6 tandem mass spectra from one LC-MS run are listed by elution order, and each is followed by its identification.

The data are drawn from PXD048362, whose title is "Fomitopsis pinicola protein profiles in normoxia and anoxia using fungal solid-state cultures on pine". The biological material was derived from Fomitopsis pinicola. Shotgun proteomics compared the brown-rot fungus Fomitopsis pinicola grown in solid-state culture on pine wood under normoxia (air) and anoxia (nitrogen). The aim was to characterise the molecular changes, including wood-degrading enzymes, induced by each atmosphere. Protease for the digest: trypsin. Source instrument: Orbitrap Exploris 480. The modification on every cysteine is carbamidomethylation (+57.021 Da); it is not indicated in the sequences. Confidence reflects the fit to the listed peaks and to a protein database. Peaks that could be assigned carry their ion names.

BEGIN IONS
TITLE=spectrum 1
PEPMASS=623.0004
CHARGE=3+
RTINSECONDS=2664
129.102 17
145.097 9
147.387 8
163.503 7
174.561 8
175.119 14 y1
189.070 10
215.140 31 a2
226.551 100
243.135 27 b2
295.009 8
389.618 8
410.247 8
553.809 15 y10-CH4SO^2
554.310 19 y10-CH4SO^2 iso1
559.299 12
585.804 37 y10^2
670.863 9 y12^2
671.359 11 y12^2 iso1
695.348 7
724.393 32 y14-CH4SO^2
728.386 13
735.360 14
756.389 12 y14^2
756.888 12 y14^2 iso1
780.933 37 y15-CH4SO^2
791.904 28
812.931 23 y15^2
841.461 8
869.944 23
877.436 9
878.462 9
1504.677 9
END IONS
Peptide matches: {"IELGNGIPEM[Oxidation]RPIGQAR": "90%"}

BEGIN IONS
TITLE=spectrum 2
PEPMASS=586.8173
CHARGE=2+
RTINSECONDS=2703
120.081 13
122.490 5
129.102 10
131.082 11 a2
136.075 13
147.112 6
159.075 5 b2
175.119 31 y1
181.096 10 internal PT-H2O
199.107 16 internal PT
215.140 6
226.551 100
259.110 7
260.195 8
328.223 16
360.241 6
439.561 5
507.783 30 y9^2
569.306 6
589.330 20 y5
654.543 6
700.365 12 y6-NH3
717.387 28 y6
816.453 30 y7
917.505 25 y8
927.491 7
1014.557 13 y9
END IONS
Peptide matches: {"SAPTVQSLVDR": "99%"}

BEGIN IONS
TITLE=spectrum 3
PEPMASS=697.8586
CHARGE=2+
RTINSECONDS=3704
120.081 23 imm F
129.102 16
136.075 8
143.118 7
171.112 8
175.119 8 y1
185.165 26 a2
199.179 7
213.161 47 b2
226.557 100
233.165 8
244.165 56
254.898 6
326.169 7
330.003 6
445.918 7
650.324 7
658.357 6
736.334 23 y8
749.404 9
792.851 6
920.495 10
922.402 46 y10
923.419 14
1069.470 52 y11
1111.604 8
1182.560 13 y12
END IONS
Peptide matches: {"VLIFGESAGGGMTR": "90%"}

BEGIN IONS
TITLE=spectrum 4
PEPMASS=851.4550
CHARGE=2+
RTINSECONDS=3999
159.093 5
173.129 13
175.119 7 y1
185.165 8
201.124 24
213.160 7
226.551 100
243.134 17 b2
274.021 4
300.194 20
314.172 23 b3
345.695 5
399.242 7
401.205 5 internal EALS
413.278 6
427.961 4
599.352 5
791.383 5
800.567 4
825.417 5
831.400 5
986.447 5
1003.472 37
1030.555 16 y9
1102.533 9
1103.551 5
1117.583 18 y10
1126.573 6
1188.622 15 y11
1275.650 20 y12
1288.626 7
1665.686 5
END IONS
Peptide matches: {"LEALSASGQSEVELLR": "90%"}
Probable second peptide in the scan: TVVIWVPDSGNGTVEK (2+), giving 201.12 b2 | 300.19 b3 | 413.28 b4 | 599.35 b5 | 1003.47 y10 | 1102.53 y11

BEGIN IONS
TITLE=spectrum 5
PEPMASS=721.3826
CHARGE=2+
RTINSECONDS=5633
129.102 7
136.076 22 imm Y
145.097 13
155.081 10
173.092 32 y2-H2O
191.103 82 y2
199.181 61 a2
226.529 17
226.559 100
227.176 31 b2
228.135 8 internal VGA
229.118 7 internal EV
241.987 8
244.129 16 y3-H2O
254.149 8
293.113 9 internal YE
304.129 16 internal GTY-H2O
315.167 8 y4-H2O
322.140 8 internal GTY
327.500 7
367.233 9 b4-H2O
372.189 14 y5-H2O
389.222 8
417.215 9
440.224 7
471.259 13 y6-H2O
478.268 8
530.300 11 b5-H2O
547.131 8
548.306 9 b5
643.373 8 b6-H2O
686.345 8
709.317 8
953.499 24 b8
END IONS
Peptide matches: {"LLGTYLYEVGAATA": "90%"}

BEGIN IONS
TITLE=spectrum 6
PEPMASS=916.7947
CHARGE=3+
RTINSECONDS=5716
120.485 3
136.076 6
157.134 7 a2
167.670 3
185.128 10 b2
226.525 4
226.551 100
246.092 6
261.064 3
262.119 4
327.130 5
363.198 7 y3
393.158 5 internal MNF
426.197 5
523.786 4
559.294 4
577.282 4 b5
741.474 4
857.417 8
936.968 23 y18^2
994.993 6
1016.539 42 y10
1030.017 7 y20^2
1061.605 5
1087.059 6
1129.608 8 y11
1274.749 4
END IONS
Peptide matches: {"ALMNFLADPSFSTSHLPAGLSLDSTR": "90%"}